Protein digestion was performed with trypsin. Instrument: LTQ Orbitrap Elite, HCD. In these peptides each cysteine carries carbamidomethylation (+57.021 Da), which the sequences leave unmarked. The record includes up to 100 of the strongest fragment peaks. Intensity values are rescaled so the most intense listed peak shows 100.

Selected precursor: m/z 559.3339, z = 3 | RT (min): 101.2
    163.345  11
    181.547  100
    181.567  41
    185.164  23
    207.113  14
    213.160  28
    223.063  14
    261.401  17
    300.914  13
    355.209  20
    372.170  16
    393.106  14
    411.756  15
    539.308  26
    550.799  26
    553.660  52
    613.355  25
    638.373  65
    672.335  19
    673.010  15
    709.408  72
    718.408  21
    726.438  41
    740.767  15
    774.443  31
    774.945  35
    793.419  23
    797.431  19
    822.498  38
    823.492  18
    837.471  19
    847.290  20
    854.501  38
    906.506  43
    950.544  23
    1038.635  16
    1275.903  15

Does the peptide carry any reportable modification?
No.

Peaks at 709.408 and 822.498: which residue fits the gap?
The gap equals 113.090 and corresponds to leucine or isoleucine (L/I), which has a residue mass of 113.084.

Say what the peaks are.
539.308 y4; 638.373 y5; 709.408 y6; 355.209 y6²⁺; 822.498 y7; 411.756 y7²⁺; 950.544 y8; 774.443 y13²⁺; 613.355 b5; 726.438 b6; 854.501 b7; 1038.635 b9; 837.471 b7-NH3; 553.660 precursor-NH3³⁺; 774.945 y13²⁺ 13C

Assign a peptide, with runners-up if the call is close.
KLEELIQLAVNHLR
Est. probability: 99%
Could also be: none in contention

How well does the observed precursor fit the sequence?
By calculation the m/z is 559.3333, which means an error of +1.1 ppm.

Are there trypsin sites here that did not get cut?
Yes: after K1 (1 in all).

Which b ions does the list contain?
b5, b6, b7 and b9.

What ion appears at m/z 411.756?
The peak at m/z 411.756 is assigned to y7²⁺, which represents the last 7 residues (LAVNHLR), charge 2+.